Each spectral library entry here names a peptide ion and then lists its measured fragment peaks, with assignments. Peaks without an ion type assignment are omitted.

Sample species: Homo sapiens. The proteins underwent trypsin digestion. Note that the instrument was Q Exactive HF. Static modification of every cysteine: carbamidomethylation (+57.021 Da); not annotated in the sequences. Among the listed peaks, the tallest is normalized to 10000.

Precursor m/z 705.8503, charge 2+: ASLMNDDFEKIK
104.053;1525 [Imm-M] 120.081;2769 [Imm-F]
129.102;6714 [y1-H2O] 130.086;3015 [y1-NH3]
147.113;4468 [y1] 159.076;1292 [b2]
173.128;1521 [internal-SL-CO] 201.125;616 [internal-SL]
254.150;10000 [b3-H2O] 260.196;1170 [y2]
272.161;2686 [b3] 345.106;737 [internal-NDD]
388.293;2600 [y3] 492.173;816 [internal-NDDF]
517.336;829 [y4] 570.275;2559 [y9++]
626.813;1422 [y10++] 664.404;1504 [y5]
779.427;1383 [y6] 894.452;2930 [y7]
1008.499;7642 [y8] 1139.544;4905 [y9]
1252.623;1143 [y10]
Chance of being right: 99%

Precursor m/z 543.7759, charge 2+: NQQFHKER
101.072;1677 [Imm-Q] 110.072;2795 [Imm-H]
112.088;786 [Imm-R-NH3] 175.119;10000 [y1]
226.083;3730 [b2-NH3] 243.109;5809 [b2]
266.161;917 [internal-HK] 285.163;1010 [y4++]
304.162;3025 [y2] 354.138;695 [b3-NH3]
358.694;1836 [y5++] 371.166;2200 [b3]
413.721;602 [y6-H2O++] 414.215;1150 [y6-NH3++]
432.257;5047 [y3] 477.749;2571 [y7-H2O++]
478.242;4937 [y7-NH3++] 518.239;1039 [b4]
569.317;7153 [y4] 716.383;8086 [y5]
844.443;8036 [y6]
Chance of being right: 99%